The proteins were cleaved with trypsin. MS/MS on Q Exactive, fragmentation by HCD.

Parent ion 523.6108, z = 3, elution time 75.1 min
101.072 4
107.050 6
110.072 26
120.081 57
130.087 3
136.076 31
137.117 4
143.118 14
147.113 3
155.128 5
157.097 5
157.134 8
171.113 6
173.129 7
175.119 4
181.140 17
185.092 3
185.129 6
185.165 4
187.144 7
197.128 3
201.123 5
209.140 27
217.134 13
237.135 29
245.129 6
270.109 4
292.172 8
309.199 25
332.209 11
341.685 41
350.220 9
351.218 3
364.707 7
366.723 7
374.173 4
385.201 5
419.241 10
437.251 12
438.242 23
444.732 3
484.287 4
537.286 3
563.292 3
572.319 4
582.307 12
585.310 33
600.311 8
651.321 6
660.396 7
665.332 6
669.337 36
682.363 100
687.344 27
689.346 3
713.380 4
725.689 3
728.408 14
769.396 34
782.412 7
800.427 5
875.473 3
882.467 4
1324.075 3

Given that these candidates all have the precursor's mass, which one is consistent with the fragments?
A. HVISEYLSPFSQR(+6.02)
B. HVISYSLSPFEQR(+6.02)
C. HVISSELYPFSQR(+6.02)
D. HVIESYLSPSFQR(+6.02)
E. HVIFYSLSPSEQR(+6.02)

HVISYSLSPFEQR(+6.02) (B).

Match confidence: confident, 99%
Identified fragments: [(682.363, "y5"), (120.081, "imm F"), (341.685, "y5++"), (669.337, "b6-H2O"), (769.396, "y6"), (585.310, "y4"), (136.076, "imm Y"), (237.135, "b2"), (687.344, "b6"), (209.140, "a2"), (110.072, "imm H"), (309.199, "y2"), (438.242, "y3"), (181.140, "y1"), (217.134, "int(PF-CO)"), (437.251, "b4"), (582.307, "b5-H2O"), (332.209, "b3-H2O"), (419.241, "b4-H2O"), (350.220, "b3"), (292.172, "y2-NH3"), (600.311, "b5"), (173.129, "int(IS-CO)"), (245.129, "int(PF)"), (665.332, "y5-NH3"), (385.201, "y6++"), (201.123, "int(IS)"), (157.097, "int(SP-CO)"), (800.427, "b7"), (572.319, "a5"), (101.072, "imm Q"), (374.173, "int(PFE)"), (185.092, "int(SP)")]